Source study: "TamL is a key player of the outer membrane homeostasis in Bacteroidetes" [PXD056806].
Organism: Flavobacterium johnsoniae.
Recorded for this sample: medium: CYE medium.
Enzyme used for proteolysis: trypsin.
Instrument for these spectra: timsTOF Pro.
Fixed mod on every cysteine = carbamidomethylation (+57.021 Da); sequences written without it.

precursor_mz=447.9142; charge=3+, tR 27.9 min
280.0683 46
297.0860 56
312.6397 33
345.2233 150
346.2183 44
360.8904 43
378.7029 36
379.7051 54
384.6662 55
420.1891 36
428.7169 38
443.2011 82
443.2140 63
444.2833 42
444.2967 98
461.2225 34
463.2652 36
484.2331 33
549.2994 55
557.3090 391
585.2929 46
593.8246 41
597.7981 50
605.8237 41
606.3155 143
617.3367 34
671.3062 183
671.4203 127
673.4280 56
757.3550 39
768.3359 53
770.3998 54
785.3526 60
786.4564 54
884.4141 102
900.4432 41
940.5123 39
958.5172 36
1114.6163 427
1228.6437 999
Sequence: LDGNRDLNVVAR (98%)
Precursor mass error: +3.5 ppm
Bonds covered: 6 of 11
Precursor neutral mass: 1340.721 Da
Assigned peaks: 1228.6437 = y(11), 557.3090 = y(10)²⁺, 671.3062 = b(6), 345.2233 = y(3), 606.3155 = y(11)-NH3²⁺, 671.4203 = y(6), 444.2967 = y(4), 443.2011 = internal-DGNR, 786.4564 = y(7), 605.8237 = y(11)-H2O²⁺, 463.2652 = y(8)-NH3²⁺